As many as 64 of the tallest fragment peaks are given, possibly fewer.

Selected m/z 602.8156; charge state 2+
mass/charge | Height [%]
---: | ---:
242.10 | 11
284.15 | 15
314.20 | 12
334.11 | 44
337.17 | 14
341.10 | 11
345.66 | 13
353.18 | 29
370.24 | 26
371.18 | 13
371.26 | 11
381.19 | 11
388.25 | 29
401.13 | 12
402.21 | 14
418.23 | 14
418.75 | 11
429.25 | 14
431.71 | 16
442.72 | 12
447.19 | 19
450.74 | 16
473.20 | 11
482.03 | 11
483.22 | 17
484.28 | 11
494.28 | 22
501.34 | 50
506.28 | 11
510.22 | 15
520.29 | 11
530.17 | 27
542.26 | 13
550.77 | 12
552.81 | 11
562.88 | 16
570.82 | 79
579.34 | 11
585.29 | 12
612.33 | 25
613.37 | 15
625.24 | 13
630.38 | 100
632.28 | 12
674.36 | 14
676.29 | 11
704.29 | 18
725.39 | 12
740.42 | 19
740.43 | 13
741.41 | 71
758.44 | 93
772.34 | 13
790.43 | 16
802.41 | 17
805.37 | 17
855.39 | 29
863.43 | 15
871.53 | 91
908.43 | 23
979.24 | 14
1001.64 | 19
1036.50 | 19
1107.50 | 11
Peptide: (cam)-M(ox)ELQEIQLK - long shot, 35%; or (cam)-M(ox)EIQEIQLK - long shot, 35%
Mass alone cannot separate the I and L versions.
Measured neutral mass: 1203.617 Da
Fragment annotation for the first candidate: {"334.11": "b(2)", "388.25": "y(3)", "447.19": "b(3)", "484.28": "int(LQEI)", "501.34": "y(4)", "570.82": "p-CH4SO 2+", "630.38": "y(5)", "676.29": "a(5)", "704.29": "b(5)", "740.43": "y(6)-H2O", "741.41": "y(6)-NH3", "758.44": "y(6)", "871.53": "y(7)"}

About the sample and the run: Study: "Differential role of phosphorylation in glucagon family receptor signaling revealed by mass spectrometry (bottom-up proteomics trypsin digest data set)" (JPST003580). The sample was sourced from Homo sapiens. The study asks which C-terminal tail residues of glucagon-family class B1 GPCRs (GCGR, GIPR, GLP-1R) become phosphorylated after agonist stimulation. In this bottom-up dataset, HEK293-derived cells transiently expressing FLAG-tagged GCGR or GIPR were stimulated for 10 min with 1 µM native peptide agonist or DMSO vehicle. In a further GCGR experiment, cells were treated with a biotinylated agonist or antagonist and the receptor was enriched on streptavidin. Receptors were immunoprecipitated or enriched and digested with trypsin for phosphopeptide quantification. Recorded for this sample: strain: FreeStyle 293-F; material: cells; treatment: glucagon (1-29); dose: 1 µM; time: 10 min. Protease used: trypsin.